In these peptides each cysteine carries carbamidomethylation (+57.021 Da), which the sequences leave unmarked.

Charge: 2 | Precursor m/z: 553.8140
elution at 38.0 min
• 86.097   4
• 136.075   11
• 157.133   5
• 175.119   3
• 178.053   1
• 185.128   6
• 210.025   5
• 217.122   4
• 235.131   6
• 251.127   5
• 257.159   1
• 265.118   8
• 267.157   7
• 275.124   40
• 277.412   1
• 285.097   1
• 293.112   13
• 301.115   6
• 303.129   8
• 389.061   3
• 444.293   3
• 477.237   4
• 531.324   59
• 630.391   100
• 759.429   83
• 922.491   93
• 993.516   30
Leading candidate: LAYEVSAVVR
Est. probability: 99%
Elemental formula: C50H83N13O15; Precursor error: +0.3 ppm; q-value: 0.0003
Annotation: [(630.391, "y6+"), (922.491, "y8+"), (759.429, "y7+"), (531.324, "y5+"), (293.112, "internal YE"), (136.075, "immonium Y"), (265.118, "internal YE-CO"), (185.128, "b2+"), (157.133, "a2+"), (86.097, "immonium L/I"), (477.237, "b4+"), (444.293, "y4+"), (175.119, "y1+"), (257.159, "y2-NH3+")]

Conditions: The peptides result from digestion with trypsin. Instrument: Q Exactive.